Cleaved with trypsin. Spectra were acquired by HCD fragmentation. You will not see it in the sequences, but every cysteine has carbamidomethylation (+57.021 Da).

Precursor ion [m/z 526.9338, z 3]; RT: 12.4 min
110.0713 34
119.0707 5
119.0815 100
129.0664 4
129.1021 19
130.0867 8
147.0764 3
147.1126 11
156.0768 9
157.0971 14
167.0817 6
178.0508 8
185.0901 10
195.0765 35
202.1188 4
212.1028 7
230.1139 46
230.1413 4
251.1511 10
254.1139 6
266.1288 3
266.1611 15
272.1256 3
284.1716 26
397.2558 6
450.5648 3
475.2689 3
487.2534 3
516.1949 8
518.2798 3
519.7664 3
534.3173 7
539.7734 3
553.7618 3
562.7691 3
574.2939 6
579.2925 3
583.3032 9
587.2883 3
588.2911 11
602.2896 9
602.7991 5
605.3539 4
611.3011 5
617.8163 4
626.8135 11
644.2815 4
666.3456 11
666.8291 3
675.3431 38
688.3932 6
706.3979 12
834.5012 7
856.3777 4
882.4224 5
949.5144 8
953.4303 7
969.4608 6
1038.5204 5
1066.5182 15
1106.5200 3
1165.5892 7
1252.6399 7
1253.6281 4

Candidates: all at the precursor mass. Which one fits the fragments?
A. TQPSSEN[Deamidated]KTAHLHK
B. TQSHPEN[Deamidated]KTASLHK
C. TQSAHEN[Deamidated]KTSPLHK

Answer: A (TQPSSEN[Deamidated]KTAHLHK).

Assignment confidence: firm, 99%
Peak identities: 110.0713 [imm(H)] | 129.1021 [y1-H2O] | 130.0867 [y1-NH3] | 147.1126 [y1] | 157.0971 [int(PS-CO)] | 167.0817 [int(PS-H2O)] | 185.0901 [int(PS)] | 202.1188 [a2] | 212.1028 [b2-H2O] | 230.1139 [b2] | 251.1511 [int(HL)] | 254.1139 [int(PSS-H2O)] | 266.1611 [y2-H2O] | 272.1256 [int(PSS)] | 284.1716 [y2] | 397.2558 [y3] | 450.5648 [y12+++] | 475.2689 [y8++] | 516.1949 [int(PSSEN[Deamidated])] | 534.3173 [y4] | 574.2939 [y10-H2O++] | 583.3032 [y10++] | 605.3539 [y5] | 617.8163 [y11-H2O++] | 626.8135 [y11++] | 666.3456 [y12-H2O++] | 666.8291 [y12-NH3++] | 675.3431 [y12++] | 688.3932 [y6-H2O] | 706.3979 [y6] | 834.5012 [y7] | 856.3777 [b8-NH3] | 949.5144 [y8] | 1165.5892 [y10] | 1252.6399 [y11]